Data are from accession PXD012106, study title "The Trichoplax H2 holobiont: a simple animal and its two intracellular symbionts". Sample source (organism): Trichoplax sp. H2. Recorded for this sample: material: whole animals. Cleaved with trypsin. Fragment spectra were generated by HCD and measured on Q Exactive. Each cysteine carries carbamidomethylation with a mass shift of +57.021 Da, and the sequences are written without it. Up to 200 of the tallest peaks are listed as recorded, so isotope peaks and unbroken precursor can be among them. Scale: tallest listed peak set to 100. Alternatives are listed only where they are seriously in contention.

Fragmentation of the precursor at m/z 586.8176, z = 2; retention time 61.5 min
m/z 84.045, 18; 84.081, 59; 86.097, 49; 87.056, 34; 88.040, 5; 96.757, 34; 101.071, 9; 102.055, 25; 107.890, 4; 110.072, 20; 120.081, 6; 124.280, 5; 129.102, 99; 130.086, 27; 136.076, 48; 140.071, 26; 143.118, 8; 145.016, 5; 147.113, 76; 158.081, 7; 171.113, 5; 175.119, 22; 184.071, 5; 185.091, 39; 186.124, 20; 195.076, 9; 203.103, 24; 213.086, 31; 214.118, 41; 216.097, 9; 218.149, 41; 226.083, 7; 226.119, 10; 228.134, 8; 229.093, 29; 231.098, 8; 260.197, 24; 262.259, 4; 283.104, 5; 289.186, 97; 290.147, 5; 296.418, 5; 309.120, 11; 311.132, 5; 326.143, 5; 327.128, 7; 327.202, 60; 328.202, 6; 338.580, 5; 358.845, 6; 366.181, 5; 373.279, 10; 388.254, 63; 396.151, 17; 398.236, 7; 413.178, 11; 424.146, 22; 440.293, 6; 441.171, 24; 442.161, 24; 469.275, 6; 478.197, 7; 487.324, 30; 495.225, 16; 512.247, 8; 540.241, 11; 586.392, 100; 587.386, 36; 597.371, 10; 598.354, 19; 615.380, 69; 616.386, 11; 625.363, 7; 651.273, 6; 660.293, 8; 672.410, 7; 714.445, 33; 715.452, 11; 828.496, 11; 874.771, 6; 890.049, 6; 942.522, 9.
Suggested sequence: ETNNVQVVAAK
Chance of being right: 99%
Alternatives: none
Elemental formula: C49H85N15O18
Calculated mass: 1171.6197 Da
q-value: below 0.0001
Order taken from the database: E1-T2
Ion assignments: 84.045: imm. E-H2O, 84.081: imm. K-NH3, 87.056: imm. N, 101.071: imm. Q, 102.055: a1, 129.102: y1-H2O, 130.086: y1-NH3, 143.118: VA-CO internal, 147.113: y1, 171.113: VA internal, 186.124: NV-CO internal, 203.103: a2, 213.086: b2-H2O, 214.118: NV internal, 216.097: TN internal, 218.149: y2, 228.134: VQ internal, 229.093: NN internal, 231.098: b2, 289.186: y3, 327.128: b3-H2O, 327.202: VQV internal, 388.254: y4, 398.236: QVVA internal, 441.171: b4-H2O, 442.161: b4-NH3, 487.324: y5, 540.241: b5-H2O, 598.354: y6-NH3, 615.380: y6, 616.386: y6 iso1, 714.445: y7, 715.452: y7 iso1, 828.496: y8, 942.522: y9